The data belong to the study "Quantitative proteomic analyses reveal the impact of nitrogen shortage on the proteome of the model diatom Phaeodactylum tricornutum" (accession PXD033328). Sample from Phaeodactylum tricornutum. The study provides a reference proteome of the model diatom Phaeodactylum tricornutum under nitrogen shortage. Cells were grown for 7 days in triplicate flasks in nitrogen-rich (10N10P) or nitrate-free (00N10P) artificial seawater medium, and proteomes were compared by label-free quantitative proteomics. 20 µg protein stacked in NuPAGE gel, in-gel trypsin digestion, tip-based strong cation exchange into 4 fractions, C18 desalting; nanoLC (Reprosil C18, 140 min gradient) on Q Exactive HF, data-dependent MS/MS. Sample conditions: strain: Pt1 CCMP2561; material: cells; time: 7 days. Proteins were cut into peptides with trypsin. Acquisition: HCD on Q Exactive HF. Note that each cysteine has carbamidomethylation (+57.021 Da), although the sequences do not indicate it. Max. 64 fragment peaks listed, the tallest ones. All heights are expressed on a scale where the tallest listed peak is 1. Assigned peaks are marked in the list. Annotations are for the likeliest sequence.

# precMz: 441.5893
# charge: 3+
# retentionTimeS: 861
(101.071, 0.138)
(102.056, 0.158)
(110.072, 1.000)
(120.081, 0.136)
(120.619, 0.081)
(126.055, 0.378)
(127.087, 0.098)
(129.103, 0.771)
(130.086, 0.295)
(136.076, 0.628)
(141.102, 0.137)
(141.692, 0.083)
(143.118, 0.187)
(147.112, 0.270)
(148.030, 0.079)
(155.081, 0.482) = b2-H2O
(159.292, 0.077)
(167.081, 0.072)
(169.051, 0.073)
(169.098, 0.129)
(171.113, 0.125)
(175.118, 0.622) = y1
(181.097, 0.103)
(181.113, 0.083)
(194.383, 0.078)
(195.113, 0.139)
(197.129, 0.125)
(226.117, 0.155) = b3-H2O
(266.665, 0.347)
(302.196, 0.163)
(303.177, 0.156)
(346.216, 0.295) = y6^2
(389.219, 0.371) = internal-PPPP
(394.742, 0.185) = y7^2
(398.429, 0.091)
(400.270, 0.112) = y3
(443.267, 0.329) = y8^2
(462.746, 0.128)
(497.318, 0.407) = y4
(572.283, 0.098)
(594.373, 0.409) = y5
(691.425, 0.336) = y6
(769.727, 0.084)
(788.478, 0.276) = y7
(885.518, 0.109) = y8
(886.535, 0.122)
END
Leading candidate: ATAPPPPPPPPKR
Reliability: firm, 99%
Could also be: none in contention
Modifications: none
Elemental formula: C62H99N17O15
Mass error: -3.5 ppm
Share of listed intensity explained: 38%
Taxon: Phaeodactylum tricornutum
Order not fixed by the main ion series: A1-P5, P11-K12